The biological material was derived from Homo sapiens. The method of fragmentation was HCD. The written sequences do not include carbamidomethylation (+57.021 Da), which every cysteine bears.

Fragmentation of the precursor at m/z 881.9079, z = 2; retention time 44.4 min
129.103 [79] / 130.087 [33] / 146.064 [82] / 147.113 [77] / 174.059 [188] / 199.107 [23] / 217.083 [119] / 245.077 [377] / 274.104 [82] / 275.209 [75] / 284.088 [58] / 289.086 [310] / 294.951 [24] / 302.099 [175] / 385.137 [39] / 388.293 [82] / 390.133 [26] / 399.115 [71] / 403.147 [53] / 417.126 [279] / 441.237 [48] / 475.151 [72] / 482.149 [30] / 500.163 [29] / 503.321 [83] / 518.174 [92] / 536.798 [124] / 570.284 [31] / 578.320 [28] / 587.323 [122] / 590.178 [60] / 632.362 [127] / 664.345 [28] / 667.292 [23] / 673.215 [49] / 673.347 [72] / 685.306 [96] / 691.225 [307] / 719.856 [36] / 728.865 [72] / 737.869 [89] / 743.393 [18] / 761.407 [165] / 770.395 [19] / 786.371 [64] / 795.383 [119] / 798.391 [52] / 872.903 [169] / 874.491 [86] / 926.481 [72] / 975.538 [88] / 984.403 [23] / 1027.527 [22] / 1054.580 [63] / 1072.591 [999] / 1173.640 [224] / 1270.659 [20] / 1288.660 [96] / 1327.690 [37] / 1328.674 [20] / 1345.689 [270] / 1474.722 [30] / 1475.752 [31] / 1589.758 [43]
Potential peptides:
1. (carb)-MDQGDTPTLEEDLKK (confidence 90%)
Mods: carbamylation on the N-terminus
Calculated monoisotopic mass: 1761.8091 Da
Matched intensity: 61%
Backbone bonds with an ion: 12 of 14
Source protein: Triacylglycerol hydrolase DDHD2 (DDHD2, O94830)
Matched peaks:
147.113	y1
275.209	y2
388.293	y3
503.321	y4
632.362	y5
761.407	y6
874.491	y7
975.538	y8
1072.591	y9
536.798	y9(2+)
1173.640	y10
587.323	y10(2+)
1288.660	y11
1345.689	y12
673.347	y12(2+)
129.103	y1-18
130.087	y1-17
743.393	y6-18
1054.580	y9-18
578.320	y10-18(2+)
1270.659	y11-18
664.345	y12-18(2+)
728.865	y13-17(2+)
786.371	y14-17(2+)
984.403	b9-18
872.903	p-18(2+)
199.107	int. TP
217.083	int. DT
245.077	int. ED
274.104	int. GDT
441.237	int. PTLE
685.306	int. PTLEED